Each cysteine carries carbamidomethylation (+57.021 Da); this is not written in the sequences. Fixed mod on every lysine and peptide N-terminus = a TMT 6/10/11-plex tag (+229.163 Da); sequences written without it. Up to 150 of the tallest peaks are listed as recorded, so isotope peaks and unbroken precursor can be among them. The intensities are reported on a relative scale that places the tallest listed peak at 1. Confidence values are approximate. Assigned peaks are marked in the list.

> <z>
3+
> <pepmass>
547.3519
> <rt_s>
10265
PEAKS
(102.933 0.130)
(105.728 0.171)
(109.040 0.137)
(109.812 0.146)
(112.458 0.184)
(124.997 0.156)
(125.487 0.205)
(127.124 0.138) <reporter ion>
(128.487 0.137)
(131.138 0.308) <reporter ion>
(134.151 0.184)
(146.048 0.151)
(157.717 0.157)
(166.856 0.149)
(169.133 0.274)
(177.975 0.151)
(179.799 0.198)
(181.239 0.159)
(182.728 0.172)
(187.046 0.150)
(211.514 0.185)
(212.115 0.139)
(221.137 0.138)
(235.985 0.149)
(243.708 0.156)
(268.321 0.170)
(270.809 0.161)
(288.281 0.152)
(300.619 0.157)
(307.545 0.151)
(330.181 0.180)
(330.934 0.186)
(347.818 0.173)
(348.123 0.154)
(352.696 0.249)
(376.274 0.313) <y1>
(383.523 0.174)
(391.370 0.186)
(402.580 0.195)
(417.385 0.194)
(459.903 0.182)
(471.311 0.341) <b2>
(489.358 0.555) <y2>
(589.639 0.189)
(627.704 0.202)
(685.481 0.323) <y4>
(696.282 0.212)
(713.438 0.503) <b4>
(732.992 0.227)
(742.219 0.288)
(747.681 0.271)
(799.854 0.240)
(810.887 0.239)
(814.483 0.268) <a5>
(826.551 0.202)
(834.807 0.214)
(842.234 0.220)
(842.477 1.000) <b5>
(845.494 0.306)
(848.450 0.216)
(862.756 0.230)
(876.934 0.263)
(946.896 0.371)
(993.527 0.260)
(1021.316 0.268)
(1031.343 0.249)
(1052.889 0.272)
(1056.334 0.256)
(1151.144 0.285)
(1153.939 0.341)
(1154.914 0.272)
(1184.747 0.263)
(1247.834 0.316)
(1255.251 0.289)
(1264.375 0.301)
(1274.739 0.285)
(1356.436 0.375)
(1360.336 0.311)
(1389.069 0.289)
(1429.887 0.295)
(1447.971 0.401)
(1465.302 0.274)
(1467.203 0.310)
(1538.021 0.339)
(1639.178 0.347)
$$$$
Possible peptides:
* QLIEELPVLK (prob. 0.98)
PTMs: only the fixed ones | Calculated mass: 1639.0326 Da | Mass error: +0.8 ppm | Intensity explained: 18% | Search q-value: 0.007 | Protein's organism: Mytilus galloprovincialis | Order taken from the database: Q1-L2, I3-E4, P7-V8

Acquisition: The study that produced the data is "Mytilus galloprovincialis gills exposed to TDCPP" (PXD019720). The sample was prepared from Mytilus galloprovincialis. Experimental condition: run type: fraction series; material: gills; mixed conditions: control, solvent control (acetone) and TDCPP 10 µg/L at 7 and 28 days; extract: high pH reversed-phase peptide fraction; fraction: fraction 5. The digesting enzyme was trypsin. Analysis was carried out on LTQ Orbitrap Elite.